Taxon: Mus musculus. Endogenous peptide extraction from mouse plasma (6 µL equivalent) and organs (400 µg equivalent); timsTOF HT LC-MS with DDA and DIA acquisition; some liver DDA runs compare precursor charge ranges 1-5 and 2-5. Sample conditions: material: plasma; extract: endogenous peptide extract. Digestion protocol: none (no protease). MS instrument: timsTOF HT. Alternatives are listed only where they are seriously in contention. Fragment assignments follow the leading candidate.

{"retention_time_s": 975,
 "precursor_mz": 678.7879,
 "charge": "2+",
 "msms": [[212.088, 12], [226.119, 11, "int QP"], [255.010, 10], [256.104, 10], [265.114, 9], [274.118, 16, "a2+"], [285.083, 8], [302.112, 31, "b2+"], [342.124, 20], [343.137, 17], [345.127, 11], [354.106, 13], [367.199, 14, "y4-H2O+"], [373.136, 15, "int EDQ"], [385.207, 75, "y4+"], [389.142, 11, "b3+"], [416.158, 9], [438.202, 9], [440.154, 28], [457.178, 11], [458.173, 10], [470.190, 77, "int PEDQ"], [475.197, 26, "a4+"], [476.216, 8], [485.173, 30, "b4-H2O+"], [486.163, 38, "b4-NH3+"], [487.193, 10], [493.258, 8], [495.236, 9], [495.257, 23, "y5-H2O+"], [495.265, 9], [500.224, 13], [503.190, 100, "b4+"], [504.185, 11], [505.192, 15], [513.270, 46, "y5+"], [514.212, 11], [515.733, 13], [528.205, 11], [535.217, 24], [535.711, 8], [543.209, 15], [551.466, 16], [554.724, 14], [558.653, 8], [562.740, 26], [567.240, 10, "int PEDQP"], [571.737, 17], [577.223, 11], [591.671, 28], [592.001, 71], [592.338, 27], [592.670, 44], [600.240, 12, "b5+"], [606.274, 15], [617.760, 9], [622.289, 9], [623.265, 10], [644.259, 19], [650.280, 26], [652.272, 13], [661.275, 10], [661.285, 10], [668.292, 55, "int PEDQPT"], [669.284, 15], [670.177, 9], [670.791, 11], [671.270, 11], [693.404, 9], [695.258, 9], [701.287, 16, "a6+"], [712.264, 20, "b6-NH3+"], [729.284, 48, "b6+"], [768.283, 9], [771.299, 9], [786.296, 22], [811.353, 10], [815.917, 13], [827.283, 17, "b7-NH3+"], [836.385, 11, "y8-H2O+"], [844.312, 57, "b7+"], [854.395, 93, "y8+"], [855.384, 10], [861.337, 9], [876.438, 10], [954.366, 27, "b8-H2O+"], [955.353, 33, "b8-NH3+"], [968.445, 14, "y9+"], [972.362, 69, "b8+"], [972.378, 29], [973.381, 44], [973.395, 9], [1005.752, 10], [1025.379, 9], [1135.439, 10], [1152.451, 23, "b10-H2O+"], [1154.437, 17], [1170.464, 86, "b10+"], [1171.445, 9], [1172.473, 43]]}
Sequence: WDSNPEDQPTPA - confident, 99%
Modified residues: none
Share of listed intensity explained: 51%
Protein: Apolipoprotein C-III (Apoc3, P33622)
Residues: 85-96
Observed mass: 1355.561 Da